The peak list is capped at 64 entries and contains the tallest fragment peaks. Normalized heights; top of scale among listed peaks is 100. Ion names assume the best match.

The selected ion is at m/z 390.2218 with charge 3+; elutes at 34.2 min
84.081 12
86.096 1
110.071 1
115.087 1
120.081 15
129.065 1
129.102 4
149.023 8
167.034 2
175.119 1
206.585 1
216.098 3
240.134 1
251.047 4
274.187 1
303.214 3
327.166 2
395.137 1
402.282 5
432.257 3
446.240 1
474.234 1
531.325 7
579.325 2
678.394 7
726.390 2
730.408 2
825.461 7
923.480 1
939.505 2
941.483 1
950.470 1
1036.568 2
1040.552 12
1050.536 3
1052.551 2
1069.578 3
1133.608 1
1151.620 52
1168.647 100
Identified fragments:
| m/z | ion |
|---|---|
| 274.187 | y2 |
| 402.282 | y3 |
| 531.325 | y4 |
| 678.394 | y5 |
| 825.461 | y6 |
| 939.505 | y7 |
| 1040.552 | y8 |
| 327.166 | b3-NH3 |
| 474.234 | b4-NH3 |
| 1168.647 | parent |
| 84.081 | immonium K-NH3 |
| 120.081 | immonium F |
Candidate sequences:
#1 KTNFFEKRV (near certain, 99%)
Elemental formula: C54H85N15O14
Calculated mass: 1167.6400 Da
Precursor mass error: +3.0 ppm
Explained intensity: 61%
Cleavages seen: 7 of 8

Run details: Sampled organism(s): Homo sapiens. No enzymatic digestion preceded the measurement of these peptides. The data come from Orbitrap Fusion.